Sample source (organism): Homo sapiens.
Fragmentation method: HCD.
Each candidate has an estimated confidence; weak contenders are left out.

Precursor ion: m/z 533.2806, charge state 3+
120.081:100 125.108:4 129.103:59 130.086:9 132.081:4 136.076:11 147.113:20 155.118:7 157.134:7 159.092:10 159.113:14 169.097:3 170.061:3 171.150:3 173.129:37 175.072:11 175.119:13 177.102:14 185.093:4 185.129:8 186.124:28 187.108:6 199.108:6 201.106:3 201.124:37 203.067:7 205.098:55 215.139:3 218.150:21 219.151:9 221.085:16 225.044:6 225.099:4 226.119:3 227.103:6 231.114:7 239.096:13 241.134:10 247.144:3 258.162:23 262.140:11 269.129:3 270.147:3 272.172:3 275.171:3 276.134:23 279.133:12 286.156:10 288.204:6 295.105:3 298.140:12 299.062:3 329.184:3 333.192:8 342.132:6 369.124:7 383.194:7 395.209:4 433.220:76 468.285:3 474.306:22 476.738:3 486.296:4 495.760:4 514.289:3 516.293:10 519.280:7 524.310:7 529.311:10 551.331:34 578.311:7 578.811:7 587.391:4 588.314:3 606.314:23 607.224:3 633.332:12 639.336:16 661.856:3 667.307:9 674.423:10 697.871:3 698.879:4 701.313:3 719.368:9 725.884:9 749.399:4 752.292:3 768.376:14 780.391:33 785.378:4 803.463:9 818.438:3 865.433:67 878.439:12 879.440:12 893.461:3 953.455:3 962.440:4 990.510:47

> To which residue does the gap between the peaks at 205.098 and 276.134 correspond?
The observed gap, 71.036, agrees with the residue mass of alanine (A), 71.037.

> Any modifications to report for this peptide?
No modifications to list.

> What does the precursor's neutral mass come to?
With 1.00728 as the proton mass, (m/z − 1.00728) × 3 = 1596.820 Da.

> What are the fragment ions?
y1 = 147.11 | y2 = 218.15 | y5 = 519.28 | y6 = 606.31 | y9 = 893.46 | y10 = 990.51 | y10++ = 495.76 | y12++ = 588.31 | y13++ = 661.86 | y15++ = 725.88 | b2 = 205.10 | b3 = 276.13 | b9 = 879.44 | y1-H2O = 129.10 | y1-NH3 = 130.09 | y2-NH3 = 201.12 | y3-H2O = 329.18 | y4-NH3++ = 201.11 | y8-NH3++ = 395.21 | a2 = 177.10 | internal-FGK = 333.19 | Imm-F = 120.08

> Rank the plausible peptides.
FGAFGKPSSLSTAEAK [99%]

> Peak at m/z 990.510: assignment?
Peak m/z 990.510 -> y10: the last 10 residues (PSSLSTAEAK), charge 1+.

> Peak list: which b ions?
b2, b3 and b9.